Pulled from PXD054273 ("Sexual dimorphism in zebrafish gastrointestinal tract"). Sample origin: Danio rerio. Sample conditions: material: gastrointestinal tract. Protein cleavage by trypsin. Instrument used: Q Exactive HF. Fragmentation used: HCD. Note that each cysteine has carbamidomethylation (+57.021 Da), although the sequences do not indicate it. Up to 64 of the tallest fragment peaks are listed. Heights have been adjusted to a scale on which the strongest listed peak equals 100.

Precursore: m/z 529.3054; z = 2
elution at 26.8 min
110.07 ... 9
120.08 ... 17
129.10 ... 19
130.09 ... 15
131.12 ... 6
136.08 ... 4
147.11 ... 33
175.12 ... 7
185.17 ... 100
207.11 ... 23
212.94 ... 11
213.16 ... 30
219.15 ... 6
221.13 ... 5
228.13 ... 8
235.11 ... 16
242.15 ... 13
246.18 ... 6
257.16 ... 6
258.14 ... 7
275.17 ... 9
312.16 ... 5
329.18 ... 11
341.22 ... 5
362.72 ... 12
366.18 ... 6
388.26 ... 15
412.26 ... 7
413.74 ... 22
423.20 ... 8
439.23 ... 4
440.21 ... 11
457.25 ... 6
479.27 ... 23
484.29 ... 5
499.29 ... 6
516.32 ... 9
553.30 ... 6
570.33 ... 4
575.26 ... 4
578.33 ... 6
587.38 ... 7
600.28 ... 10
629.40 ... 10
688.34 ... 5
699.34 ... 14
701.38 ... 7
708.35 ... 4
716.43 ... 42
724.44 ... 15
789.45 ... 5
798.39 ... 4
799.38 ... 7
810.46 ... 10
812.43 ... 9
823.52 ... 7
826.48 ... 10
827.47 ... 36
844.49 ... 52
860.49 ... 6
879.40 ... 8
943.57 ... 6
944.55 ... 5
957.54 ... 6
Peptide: SFVHEVIVK
Estimated confidence: secure, 99%
Modifications: none
Molecular formula: C50H80N12O13
Monoisotopic mass: 1056.5968 Da
Error: -0.5 ppm
Share of listed intensity explained: 27%
Cleavages seen: 7 of 8
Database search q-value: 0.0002
Protein: Cyp2j30 protein (cyp2n13, Q5U3D5)
Location: 251-259
Precursor neutral mass: 1056.596 Da
Peak annotations:
147.11 y1
246.18 y2
587.38 y5
724.44 y6
362.72 y6(2+)
412.26 y7(2+)
235.11 b2
600.28 b5
699.34 b6
812.43 b7
129.10 y1-H2O
130.09 y1-NH3
207.11 a2
366.18 VHE internal
110.07 imm H
120.08 imm F